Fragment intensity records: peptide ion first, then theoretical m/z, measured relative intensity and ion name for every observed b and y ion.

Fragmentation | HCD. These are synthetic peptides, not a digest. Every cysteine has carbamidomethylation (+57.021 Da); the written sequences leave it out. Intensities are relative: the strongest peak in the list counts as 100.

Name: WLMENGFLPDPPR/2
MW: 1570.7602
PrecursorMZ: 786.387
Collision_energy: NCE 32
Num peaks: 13
175.119 23 y1
272.172 28 y2
300.171 20 b2
369.224 100 y3
431.211 2 b3
560.254 1 b4
581.304 6 y5
694.388 6 y6
841.457 4 y7
898.478 13 y8
1012.521 3 y9
1141.564 2 y10
1272.604 9 y11

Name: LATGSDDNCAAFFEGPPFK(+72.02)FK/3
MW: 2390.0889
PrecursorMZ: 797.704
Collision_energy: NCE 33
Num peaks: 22
147.113 13 y1
185.128 14 b2
286.176 4 b3
294.181 16 y2
369.713 9 y5^2
418.239 33 y6^2
430.230 1 b5
446.750 2 y7^2
494.297 28 y3
545.257 3 b6
641.366 12 y4
660.284 5 b7
729.377 1 y12^2
738.419 56 y5
774.326 6 b8
835.471 96 y6
892.493 100 y7
1021.535 39 y8
1168.604 30 y9
1315.672 10 y10
1386.709 6 y11
1457.746 2 y12

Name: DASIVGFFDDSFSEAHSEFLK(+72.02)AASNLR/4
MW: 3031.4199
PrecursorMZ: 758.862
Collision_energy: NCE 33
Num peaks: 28
175.119 31 y1
187.071 25 b2
274.103 43 b3
288.203 4 y2
387.187 19 b4
402.246 8 y3
416.238 9 y7^2
486.256 5 b5
489.278 36 y4
543.277 3 b6
560.315 60 y5
631.352 100 y6
722.881 9 y12^2
758.399 4 y13^2
831.468 37 y7
866.437 11 y15^2
939.971 6 y16^2
944.552 10 y8
983.487 13 y17^2
1041.000 12 y18^2
1091.621 9 y9
1098.514 24 y19^2
1172.048 15 y20^2
1220.663 8 y10
1274.093 5 y22^2
1307.695 22 y11
1444.754 8 y12
1515.791 5 y13

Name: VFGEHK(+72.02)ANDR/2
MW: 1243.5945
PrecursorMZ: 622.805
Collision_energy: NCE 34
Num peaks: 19
175.119 46 y1
247.144 19 b2
304.166 17 b3
404.189 11 y3
406.704 73 y6^2
433.208 4 b4
471.225 4 y7^2
475.226 57 y4
499.736 53 y8^2
570.267 10 b5
573.270 100 y9^2
675.342 69 y5
770.383 9 b6
812.401 58 y6
841.420 7 b7
941.444 11 y7
998.465 96 y8
1070.490 5 b9
1145.533 19 y9